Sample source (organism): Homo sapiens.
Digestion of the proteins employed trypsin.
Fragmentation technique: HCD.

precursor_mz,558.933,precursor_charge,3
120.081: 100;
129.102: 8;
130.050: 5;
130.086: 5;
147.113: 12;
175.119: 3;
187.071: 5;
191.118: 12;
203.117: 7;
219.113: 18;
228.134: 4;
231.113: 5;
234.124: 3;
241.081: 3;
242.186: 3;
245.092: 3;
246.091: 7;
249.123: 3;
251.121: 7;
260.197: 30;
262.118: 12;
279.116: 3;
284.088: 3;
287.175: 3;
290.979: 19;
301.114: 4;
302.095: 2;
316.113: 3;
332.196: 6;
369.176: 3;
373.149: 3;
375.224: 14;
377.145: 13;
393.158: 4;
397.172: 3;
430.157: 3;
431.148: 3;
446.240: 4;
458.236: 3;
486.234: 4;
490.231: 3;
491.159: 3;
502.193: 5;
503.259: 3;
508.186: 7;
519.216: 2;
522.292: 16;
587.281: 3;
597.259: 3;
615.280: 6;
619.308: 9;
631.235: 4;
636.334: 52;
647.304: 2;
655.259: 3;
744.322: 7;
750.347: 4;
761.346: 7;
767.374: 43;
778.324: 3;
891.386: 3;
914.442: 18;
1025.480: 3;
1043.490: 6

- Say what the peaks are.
  y(1)+	147.113
y(2)+	260.197
y(3)+	375.224
y(4)+	522.292
y(5)+	636.334
y(6)+	767.374
y(7)+	914.442
y(8)+	1043.490
y(10)++	615.280
b(2)+	219.113
b(3)+	332.196
b(4)+	446.240
b(5)+	503.259
b(7)+	761.346
y(1)-H2O+	129.102
y(1)-NH3+	130.086
y(2)-H2O+	242.186
y(5)-NH3+	619.308
y(6)-NH3+	750.347
y(8)-H2O+	1025.480
b(5)-NH3+	486.234
b(7)-NH3+	744.322
b(8)-NH3+	891.386
a(2)+	191.118
internal GE	187.071
internal LN	228.134
internal NF-CO	234.124
internal MN	246.091
internal FM-CO	251.121
internal NF	262.118
internal FM	279.116
internal NGE	301.114
internal GEE	316.113
internal NFD	377.145
internal FMN	393.158
internal NGEE	430.157
internal NFDL	490.231
internal MNFD	508.186
F immonium	120.081

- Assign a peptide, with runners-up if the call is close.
  FALNGEEFMNFDLK
Estimated confidence: 0.99